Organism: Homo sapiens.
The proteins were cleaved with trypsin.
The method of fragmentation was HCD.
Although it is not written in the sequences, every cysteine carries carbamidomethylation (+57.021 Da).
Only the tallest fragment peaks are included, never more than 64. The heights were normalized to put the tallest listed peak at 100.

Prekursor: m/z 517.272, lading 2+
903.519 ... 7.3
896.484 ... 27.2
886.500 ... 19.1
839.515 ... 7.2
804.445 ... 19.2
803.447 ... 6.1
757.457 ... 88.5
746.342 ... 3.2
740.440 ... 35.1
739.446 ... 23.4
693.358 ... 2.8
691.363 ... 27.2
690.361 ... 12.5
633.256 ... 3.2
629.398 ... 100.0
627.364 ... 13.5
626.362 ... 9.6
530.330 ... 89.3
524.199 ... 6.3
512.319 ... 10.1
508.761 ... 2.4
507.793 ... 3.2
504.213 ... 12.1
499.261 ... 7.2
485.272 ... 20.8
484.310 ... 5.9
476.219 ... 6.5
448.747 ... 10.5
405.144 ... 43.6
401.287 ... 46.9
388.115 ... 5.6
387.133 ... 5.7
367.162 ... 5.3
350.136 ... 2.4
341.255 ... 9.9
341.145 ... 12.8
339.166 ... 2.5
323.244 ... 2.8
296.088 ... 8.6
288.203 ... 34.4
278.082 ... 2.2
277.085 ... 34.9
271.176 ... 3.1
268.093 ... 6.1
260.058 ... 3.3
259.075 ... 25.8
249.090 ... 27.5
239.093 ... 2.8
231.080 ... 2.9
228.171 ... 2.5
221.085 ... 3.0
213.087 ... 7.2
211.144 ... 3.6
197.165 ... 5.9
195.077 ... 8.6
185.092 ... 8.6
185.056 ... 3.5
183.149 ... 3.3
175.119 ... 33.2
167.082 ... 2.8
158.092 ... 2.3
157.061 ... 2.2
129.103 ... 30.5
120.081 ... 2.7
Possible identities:
#1 M[Oxidation]EQVEILR - secure
Modified residues: oxidation on M1; Calculated monoisotopic mass: 1032.5274 Da; Share of listed intensity explained: 67%; Cleavages seen: 7 of 7; Precursor neutral mass: 1032.529 Da; Stretches of unproven order: none
Fragment matches:
y(1)-NH3	158.092
y(1)	175.119
b(2)-CH4SO	213.087
a(2)	249.090
b(2)-H2O	259.075
y(2)-NH3	271.176
b(2)	277.085
y(2)	288.203
b(3)-CH4SO	341.145
b(3)-H2O	387.133
b(3)-NH3	388.115
y(3)	401.287
b(3)	405.144
a(4)	476.219
p-CH4SO^2+	485.272
b(4)	504.213
p-NH3^2+	508.761
y(4)-H2O	512.319
y(4)	530.330
y(5)	629.398
b(5)	633.256
y(6)-H2O	739.446
b(6)	746.342
y(6)	757.457
y(7)	886.500